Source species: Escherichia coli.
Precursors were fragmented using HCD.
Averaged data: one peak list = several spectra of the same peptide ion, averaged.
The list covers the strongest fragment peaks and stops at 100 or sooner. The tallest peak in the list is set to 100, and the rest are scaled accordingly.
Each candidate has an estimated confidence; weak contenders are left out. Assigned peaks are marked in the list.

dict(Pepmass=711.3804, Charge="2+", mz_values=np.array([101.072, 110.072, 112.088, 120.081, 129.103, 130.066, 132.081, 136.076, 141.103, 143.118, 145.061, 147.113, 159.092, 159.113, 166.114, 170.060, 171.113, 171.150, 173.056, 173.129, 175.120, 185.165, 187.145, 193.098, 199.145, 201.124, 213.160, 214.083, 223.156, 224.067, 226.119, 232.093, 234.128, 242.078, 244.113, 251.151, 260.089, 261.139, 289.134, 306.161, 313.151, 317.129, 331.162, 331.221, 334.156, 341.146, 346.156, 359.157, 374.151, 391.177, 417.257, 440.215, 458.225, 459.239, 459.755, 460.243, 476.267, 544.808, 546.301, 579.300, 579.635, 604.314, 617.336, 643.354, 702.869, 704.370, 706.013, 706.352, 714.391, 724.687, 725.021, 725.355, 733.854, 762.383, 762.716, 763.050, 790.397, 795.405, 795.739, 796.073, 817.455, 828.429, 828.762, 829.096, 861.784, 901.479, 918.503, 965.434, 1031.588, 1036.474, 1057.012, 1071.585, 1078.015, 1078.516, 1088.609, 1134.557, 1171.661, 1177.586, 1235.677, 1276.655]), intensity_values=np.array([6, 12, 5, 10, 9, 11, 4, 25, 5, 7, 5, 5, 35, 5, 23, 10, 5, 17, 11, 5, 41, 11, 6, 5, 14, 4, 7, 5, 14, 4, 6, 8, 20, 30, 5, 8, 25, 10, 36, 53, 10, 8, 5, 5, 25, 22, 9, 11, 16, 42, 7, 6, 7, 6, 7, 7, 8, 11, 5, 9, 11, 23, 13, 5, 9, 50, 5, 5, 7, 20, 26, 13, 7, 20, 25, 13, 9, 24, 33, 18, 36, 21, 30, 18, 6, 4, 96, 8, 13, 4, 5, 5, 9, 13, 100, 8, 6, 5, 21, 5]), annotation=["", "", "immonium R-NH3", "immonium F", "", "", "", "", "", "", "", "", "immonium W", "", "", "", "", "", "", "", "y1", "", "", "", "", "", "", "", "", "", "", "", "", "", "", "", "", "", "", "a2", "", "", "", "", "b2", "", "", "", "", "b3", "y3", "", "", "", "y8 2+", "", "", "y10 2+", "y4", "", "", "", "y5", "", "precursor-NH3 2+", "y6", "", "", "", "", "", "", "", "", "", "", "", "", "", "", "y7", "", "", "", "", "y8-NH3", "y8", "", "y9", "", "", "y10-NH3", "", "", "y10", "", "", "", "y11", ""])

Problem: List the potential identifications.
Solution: WFGITLSAENKR
ID confidence: 99%